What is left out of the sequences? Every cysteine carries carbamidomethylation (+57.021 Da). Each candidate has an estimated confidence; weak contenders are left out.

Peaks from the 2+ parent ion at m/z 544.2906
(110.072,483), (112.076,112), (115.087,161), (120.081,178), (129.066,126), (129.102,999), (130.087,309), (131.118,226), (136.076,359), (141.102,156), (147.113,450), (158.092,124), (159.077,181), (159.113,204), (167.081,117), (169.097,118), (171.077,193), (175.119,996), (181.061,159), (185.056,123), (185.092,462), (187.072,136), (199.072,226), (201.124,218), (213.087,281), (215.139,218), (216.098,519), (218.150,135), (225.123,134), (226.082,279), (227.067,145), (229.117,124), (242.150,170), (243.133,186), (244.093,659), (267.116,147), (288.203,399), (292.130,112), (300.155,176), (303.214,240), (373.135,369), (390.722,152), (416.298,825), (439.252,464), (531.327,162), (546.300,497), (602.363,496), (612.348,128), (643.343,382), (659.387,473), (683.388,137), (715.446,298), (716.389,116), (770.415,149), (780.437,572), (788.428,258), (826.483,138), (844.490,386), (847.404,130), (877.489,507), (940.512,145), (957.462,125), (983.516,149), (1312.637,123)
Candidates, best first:
1) NEEIADLRK: near certain, 99%
Molecular formula: C45H78N14O17; Mass error: -0.3 ppm; Backbone bonds with an ion: 7 of 8; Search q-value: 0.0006; Observed mass: 1086.567 Da; Residues the ladder does not order: N1-E2
Annotated peaks: y1-H2O (129.102); y3 (416.298); b2 (244.093); a2 (216.098); y5 (602.363); y1 (147.113); y7 (844.490); b3 (373.135); y1-NH3 (130.087); y6 (715.446); b2-H2O (226.082); y2 (303.214); internal-IAD (300.155); y4 (531.327); b2-NH3 (227.067); y7-H2O (826.483)

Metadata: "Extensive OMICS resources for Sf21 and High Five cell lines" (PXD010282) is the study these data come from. The study covers Spodoptera frugiperda and Trichoplusia ni. Sample details: strain: Sf21; material: cells; extract: tryptic peptides, high pH reversed-phase prefractionated; method: MaxQuant Andromeda peak list, HCD FTMS. The peptides result from digestion with trypsin. Fragment m/z values are singly charged equivalents where a charge could be assigned, and as recorded otherwise.